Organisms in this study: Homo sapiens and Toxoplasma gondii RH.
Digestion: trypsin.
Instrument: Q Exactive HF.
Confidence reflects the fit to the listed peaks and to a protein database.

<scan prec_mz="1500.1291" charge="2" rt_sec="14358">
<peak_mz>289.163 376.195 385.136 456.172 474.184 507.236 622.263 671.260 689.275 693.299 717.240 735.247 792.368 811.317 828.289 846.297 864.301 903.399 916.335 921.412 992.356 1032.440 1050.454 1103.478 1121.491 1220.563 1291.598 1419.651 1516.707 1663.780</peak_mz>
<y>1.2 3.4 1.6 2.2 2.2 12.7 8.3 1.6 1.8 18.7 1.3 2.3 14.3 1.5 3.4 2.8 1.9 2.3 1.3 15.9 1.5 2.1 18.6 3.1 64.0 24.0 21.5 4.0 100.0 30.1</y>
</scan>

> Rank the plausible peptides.
GDTEAQSGTGDDSDFPQAVAEEVADMSGGR (confidence 99%)

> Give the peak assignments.
m/z 289.163: y3 +GGR
m/z 376.195: y4 +S
m/z 507.236: y5 +M
m/z 622.263: y6 +D
m/z 693.299: y7 +A
m/z 792.368: y8 +V
m/z 921.412: y9 +E
m/z 1050.454: y10 +E
m/z 1121.491: y11 +A
m/z 1220.563: y12 +V
m/z 1291.598: y13 +A
m/z 1419.651: y14 +Q
m/z 1516.707: y15 +P
m/z 1663.780: y16 +F
m/z 474.184: b5
m/z 689.275: b7 +QS
m/z 903.399: y9-H2O
m/z 1032.440: y10-H2O
m/z 1103.478: y11-H2O
m/z 385.136: b4-H2O
m/z 456.172: b5-H2O
m/z 671.260: b7-H2O

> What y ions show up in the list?
y3, y4, y5, y6, y7, y8, y9, y10, y11, y12, y13, y14, y15 and y16.

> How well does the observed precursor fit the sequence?
The theoretical m/z is 1500.1258, which gives an error of +2.2 ppm.

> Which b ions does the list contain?
b5 and b7.